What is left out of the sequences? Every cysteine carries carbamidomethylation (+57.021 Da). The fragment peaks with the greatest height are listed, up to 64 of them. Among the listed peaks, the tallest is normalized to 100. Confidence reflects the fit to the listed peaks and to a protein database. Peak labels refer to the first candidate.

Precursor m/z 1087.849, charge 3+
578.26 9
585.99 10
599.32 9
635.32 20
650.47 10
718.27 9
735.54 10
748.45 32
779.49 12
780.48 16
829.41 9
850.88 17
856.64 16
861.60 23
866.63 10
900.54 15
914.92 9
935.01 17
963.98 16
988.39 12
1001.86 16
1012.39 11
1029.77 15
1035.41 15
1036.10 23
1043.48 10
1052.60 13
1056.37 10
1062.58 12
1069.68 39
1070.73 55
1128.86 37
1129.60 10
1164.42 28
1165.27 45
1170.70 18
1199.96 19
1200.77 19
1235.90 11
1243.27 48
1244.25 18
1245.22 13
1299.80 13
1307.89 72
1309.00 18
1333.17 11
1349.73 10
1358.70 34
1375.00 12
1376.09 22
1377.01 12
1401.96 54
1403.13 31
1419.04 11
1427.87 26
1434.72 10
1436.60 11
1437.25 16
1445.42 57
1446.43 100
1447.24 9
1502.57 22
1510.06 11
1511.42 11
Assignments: 585.99 = y10++, 599.32 = y5, 735.54 = y13++, 861.60 = b17++, 935.01 = y26+++, 988.39 = b11-H2O, 1035.41 = y29+++, 1128.86 = y20++, 1164.42 = y21++, 1170.70 = y10, 1199.96 = y22++, 1243.27 = y23++, 1307.89 = y24++, 1401.96 = y26++, 1445.42 = y27++ or b28++, 1510.06 = b29++
Peptide candidates:
1. SATLSSTESAASELQEEAKGNGEEQKPEEPK	0.90
Theoretical neutral mass: 3260.5168 Da
Explained intensity: 33%
Bonds covered: 12 of 30
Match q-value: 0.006

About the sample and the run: The sample comes from Canis lupus familiaris. Proteins were cut into peptides with trypsin. Note that the instrument was LTQ Orbitrap Elite. The fragment scans are low resolution (about ±0.5 m/z).